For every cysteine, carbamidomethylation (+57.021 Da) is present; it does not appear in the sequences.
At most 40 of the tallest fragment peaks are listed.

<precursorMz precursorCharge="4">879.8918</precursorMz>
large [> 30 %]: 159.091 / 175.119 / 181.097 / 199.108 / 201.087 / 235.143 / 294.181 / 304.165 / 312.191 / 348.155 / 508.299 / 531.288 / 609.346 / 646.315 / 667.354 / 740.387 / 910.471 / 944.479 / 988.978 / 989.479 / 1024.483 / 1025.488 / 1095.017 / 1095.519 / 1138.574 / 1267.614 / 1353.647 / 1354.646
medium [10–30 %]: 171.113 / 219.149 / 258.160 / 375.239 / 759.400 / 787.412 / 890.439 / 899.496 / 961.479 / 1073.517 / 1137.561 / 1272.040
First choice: YVPTIWVDPDGCEHWVMDDGAEGFMTPHVR
Confidence: 60%
Precursor neutral mass: 3515.538 Da
Labelled peaks: 159.091 -> imm. W, 175.119 -> y1, 235.143 -> a2, 294.181 -> int PTI-H2O, 312.191 -> int PTI, 508.299 -> y4, 609.346 -> y5, 740.387 -> y6, 944.479 -> y8, 1073.517 -> y9, 1272.040 -> y22²⁺
Likely interfering peptide: EAFVPDPQRDVAYADAMIDLGEGR (3+, m/z 879.09): 201.087 -> b2, 348.155 -> b3, 531.288 -> y5, 646.315 -> y6, 759.400 -> y7, 890.439 -> y8, 961.479 -> y9

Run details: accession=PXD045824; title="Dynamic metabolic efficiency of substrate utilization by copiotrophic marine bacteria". Organisms in this study: Alteromonas macleodii and Ruegeria pomeroyi DSS-3. The sample: strain: DSS-3; material: cells; medium: glucose + acetate. Peptides were generated by digestion with trypsin. Instrument = Orbitrap Fusion.